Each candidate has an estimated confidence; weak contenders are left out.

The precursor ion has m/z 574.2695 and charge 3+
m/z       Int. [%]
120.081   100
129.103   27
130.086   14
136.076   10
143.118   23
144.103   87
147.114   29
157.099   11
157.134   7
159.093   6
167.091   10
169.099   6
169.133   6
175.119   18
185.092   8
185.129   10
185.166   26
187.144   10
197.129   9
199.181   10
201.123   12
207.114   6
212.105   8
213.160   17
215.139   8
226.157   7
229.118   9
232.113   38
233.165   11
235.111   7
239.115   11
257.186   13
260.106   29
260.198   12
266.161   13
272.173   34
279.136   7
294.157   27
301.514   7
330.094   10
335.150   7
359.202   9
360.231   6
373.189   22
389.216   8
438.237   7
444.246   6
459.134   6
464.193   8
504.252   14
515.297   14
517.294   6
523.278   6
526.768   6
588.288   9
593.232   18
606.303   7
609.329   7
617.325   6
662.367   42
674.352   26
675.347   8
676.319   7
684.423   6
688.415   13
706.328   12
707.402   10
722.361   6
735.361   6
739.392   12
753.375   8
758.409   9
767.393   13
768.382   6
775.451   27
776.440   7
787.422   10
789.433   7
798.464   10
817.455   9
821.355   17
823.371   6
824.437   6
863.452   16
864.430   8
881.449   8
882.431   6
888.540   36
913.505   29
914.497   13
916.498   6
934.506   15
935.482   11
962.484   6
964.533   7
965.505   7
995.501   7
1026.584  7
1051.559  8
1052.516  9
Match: H[Carbamidomethyl]VPGASFFDIEEC[Carbamidomethyl]R
Match probability: 40%
Next best: [Carbamidomethyl]-HVPGASFFDIEEC[Carbamidomethyl]R - 35%
Explained peaks, assuming the first:
ion	m/z
immonium F	120.081
a1+	167.091
y1+	175.119
a2+	266.161
b2+	294.157
y2+	335.150
y3+	464.193
b6-H2O+	588.288
y4+	593.232
b6+	606.303
y5+	706.328
b7-H2O+	735.361
b7+	753.375
y6+	821.355
b8-H2O+	882.431

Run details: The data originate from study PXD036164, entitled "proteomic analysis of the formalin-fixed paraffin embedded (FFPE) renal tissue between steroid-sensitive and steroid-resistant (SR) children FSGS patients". This sample is of Homo sapiens origin. Recorded for this sample: material: kidney biopsy, formalin-fixed paraffin-embedded; clinical group: focal segmental glomerulosclerosis (children). Proteolysis was carried out with trypsin. Fragmentation was carried out by HCD, with Q Exactive HF as the instrument.